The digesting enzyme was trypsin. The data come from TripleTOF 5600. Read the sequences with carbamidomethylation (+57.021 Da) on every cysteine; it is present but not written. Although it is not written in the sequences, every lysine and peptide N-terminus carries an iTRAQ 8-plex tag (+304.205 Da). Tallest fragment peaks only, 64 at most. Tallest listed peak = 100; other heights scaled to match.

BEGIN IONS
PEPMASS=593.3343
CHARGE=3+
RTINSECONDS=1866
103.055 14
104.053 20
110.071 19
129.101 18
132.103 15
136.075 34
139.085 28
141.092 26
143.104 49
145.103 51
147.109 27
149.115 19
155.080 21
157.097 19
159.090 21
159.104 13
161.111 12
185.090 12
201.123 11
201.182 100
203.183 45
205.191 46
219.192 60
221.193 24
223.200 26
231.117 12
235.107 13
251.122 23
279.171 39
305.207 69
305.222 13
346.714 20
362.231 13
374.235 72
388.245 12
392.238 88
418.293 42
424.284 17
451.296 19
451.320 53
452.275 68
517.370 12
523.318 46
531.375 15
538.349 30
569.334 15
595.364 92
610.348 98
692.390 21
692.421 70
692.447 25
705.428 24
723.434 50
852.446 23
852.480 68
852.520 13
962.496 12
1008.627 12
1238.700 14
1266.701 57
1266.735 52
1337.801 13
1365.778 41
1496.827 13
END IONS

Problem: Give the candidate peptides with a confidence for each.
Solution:
* FASLEFSPGSK	99%

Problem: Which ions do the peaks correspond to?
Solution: 346.714: y4^2 | 424.284: a1 | 451.320: y1 | 452.275: b1 | 523.318: b2 | 538.349: y2 | 595.364: y3 | 610.348: b3 | 692.421: y4 | 705.428: b4-H2O | 723.434: b4 | 852.480: b5

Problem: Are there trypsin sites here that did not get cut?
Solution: Zero.

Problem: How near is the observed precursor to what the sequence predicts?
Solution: m/z calculated: 593.3363. Resulting error: -3.4 ppm.